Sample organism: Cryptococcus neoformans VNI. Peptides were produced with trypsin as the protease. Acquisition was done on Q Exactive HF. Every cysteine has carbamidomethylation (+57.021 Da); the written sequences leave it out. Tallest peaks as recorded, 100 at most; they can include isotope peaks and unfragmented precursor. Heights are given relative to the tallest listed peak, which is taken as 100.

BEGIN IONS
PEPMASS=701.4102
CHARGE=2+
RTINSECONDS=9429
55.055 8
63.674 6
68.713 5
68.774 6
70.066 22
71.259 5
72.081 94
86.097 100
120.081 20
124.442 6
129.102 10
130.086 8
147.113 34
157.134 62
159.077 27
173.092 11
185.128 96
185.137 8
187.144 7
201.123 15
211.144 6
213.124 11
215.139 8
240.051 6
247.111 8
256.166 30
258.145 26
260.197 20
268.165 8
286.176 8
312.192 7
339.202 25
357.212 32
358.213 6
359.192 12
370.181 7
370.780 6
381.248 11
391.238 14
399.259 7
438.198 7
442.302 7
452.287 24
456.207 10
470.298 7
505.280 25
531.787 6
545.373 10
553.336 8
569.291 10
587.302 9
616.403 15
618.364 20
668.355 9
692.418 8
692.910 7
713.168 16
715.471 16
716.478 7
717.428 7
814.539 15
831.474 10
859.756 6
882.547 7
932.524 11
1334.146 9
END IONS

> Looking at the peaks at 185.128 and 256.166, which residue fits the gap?
With a residue mass of 71.037, alanine (A) matches the gap of 71.038.

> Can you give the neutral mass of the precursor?
From (m/z − 1.00728) × 2 we get 1400.806 Da.

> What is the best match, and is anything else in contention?
1. ALATLTNVLNMLK: high

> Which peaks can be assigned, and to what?
* 147.113 = y(1) +K
* 260.197 = y(2) +L
* 391.238 = y(3) +M
* 505.280 = y(4) +N
* 618.364 = y(5) +L
* 717.428 = y(6) +V
* 831.474 = y(7) +N
* 932.524 = y(8) +T
* 185.128 = b(2) +AL
* 256.166 = b(3) +A
* 357.212 = b(4) +T
* 470.298 = b(5) +L
* 129.102 = y(1)-H2O
* 130.086 = y(1)-NH3
* 339.202 = b(4)-H2O
* 452.287 = b(5)-H2O
* 553.336 = b(6)-H2O
* 668.355 = b(7)-NH3
* 157.134 = a(2)
* 442.302 = a(5)
* 173.092 = int(AT)
* 187.144 = int(TL-CO)
* 215.139 = int(TL)
* 268.165 = int(LAT-H2O)
* 286.176 = int(LAT)
* 399.259 = int(LATL)
* 72.081 = immonium V
* 86.097 = immonium L/I
* 358.213 = b(4) isotope

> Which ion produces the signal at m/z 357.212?
m/z 357.212 corresponds to b(4), i.e. the first 4 residues (ALAT), charge 1+.

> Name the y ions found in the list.
y1, y2, y3, y4, y5, y6, y7 and y8.

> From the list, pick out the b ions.
b2, b3, b4 and b5.